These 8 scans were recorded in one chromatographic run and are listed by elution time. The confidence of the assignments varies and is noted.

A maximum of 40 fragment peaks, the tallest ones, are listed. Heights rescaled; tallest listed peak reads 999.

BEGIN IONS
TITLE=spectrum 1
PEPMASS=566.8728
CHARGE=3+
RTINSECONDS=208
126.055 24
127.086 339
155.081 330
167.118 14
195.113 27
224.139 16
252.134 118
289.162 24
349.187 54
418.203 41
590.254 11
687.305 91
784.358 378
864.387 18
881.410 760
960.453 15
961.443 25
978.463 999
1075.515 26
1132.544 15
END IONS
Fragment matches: no ion series assigned
Match: AC(+57.02)GQGFC(+57.02)DEC(+57.02)SHDR
Confidence: 0.60
Runners-up: something unlisted, 0.40

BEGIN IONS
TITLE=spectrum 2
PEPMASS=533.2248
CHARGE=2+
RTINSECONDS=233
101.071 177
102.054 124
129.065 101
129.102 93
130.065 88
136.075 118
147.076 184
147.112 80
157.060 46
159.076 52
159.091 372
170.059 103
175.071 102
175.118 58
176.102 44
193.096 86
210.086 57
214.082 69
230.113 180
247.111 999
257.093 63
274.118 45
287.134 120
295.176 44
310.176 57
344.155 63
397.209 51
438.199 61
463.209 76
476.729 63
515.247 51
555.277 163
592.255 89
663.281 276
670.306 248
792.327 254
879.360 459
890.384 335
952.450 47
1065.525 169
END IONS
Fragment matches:
y7 879.36
imm. W 159.09
y5 663.28
y6 792.33
imm. Q 101.07
imm. E 102.05
y4 592.26
y3 463.21
y1 175.12
b2 274.12
Match: WSEAEC(+57.02)QR
Confidence: 0.99
Runners-up: nothing close
Monoisotopic mass: 1064.4345 Da

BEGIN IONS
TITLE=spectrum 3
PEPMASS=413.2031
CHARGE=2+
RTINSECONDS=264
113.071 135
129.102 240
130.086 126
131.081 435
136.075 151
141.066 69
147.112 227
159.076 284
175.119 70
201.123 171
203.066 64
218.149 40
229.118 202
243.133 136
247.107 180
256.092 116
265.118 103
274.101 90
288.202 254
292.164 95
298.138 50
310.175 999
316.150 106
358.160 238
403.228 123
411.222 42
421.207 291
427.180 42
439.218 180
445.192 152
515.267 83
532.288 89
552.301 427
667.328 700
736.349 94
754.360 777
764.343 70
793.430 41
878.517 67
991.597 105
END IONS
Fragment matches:
y2 310.18
y6 754.36
y5 667.33
a2 131.08
y4 552.30
y3-H2O 421.21
b2 159.08
y1-H2O 129.10
internal DLE 358.16
y1 147.11
internal DL 229.12
y3 439.22
internal DL-CO 201.12
internal SDLE 445.19
imm. Y 136.08
internal LE 243.13
y1-NH3 130.09
b3-H2O 256.09
internal SDL 316.15
y2-H2O 292.16
y6-H2O 736.35
b3 274.10
b2-H2O 141.07
internal SD 203.07
internal SDL-H2O 298.14
Match: ASDLEYK
Confidence: 0.99
Runners-up: nothing close
Monoisotopic mass: 824.3916 Da

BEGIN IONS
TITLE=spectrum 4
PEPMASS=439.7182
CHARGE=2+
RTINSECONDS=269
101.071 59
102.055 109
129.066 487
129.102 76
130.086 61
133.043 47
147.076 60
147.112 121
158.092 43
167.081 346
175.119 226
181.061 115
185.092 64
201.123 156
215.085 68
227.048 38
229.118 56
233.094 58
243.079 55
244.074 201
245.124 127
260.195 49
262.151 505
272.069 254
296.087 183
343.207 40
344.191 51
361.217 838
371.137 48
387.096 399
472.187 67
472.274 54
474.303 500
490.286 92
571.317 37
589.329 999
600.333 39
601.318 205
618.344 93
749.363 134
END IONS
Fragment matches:
y5-NH3 601.32
y1 147.11
a1 102.06
y5 618.34
y4 490.29
y1-H2O 129.10
y1-NH3 130.09
imm. Q 101.07
a2 233.09
b2-H2O 243.08
y4-H2O 472.27
y2 260.20
b3-H2O 371.14
y5-H2O 600.33
Match: EMQETLK
Confidence: 0.90
Runners-up: nothing close
Monoisotopic mass: 877.4215 Da
Another precursor seems to contribute: EC(+57.02)DIVSR (2+, m/z 439.70): y1 175.12, y2 262.15, y3 361.22, y4 474.30, y5 589.33, y6 749.36

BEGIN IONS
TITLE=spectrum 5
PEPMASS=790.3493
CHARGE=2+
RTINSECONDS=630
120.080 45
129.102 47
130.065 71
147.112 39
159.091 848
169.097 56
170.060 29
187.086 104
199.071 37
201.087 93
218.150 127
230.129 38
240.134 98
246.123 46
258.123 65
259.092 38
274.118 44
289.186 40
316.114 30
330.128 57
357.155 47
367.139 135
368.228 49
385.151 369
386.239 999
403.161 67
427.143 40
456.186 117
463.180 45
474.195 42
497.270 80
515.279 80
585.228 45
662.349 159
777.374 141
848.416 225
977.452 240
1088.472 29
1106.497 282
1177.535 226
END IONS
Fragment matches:
y4 386.24
imm. W 159.09
b3-H2O 385.15
y10 1106.50
y9 977.45
y11 1177.54
y8 848.42
y6 662.35
y7 777.37
y2 218.15
b4-H2O 456.19
internal PAA 240.13
internal AE 201.09
y5 515.28
y5-H2O 497.27
b3 403.16
internal WA 258.12
internal AEE 330.13
internal PA 169.10
y4-H2O 368.23
y1-H2O 129.10
internal SW-CO 246.12
b5-H2O 585.23
imm. F 120.08
internal EADF 463.18
internal SW 274.12
b4 474.20
y3 289.19
y1 147.11
internal WA-CO 230.13
internal EE 259.09
b2-H2O 199.07
internal EAD 316.11
Match: ESWAEEADFEPAAK
Confidence: 0.99
Runners-up: nothing close
Monoisotopic mass: 1578.6838 Da

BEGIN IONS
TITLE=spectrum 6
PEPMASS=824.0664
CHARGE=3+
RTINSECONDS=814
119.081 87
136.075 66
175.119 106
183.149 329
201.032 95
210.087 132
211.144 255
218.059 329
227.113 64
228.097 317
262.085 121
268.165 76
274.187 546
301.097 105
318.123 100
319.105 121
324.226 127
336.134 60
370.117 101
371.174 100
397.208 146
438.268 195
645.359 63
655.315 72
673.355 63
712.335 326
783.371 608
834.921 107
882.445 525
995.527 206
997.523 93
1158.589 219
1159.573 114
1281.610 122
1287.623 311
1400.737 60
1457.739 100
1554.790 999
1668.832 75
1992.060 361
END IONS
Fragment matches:
y14 1554.79
y7 783.37
y2 274.19
y8 882.45
y18 1992.06
b2 218.06
internal PI-CO 183.15
y6 712.34
y11 1287.62
internal PI 211.14
y10 1158.59
y9 995.53
internal PILN 438.27
internal PGLE 397.21
internal PIL 324.23
internal C(+57.02)T 262.09
b3 319.11
y15++ 834.92
y1 175.12
b3-H2O 301.10
internal C(+57.02)PI 371.17
y13 1457.74
internal PGL 268.17
y15 1668.83
y5 655.32
imm. Y 136.08
internal PGLEYL 673.36
Match: GC(+57.02)TC(+57.02)PILNPGLEYLVAGHEDVR
Confidence: 0.99
Runners-up: nothing close
Monoisotopic mass: 2469.1781 Da

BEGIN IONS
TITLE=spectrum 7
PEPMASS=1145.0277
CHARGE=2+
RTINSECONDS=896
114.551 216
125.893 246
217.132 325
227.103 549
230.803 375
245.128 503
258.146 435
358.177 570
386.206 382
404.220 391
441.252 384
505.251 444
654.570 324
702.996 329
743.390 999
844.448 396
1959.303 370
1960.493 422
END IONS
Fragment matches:
y6 743.39
internal PE 227.10
b2 245.13
b4 505.25
y2-H2O 258.15
y7 844.45
y3 404.22
b4-CH4SO 441.25
y3-H2O 386.21
a2 217.13
Match: FPLM(+15.99)LDM(+15.99)YELC(+57.02)TPELQEK
Confidence: 0.90
Runners-up: nothing close
Monoisotopic mass: 2288.0415 Da

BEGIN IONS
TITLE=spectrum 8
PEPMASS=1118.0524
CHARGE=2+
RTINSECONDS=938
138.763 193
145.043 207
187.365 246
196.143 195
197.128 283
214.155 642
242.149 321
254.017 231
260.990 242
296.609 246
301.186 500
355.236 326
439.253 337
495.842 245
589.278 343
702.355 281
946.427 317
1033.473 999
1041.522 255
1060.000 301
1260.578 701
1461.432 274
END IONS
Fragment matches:
y9 1033.47
y11 1260.58
a2 214.16
y3 301.19
y5 589.28
b4-NH3 439.25
b3 355.24
b2 242.15
y8 946.43
y6 702.36
Match: QLLTDGSFLNLSDELC(+57.02)QGPK
Confidence: 0.90
Runners-up: nothing close
Monoisotopic mass: 2234.0889 Da

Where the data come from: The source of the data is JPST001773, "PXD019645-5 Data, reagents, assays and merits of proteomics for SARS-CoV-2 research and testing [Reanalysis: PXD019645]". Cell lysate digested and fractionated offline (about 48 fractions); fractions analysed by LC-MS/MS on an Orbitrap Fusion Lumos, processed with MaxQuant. The proteins underwent trypsin digestion. Spectrometer: Orbitrap Fusion Lumos.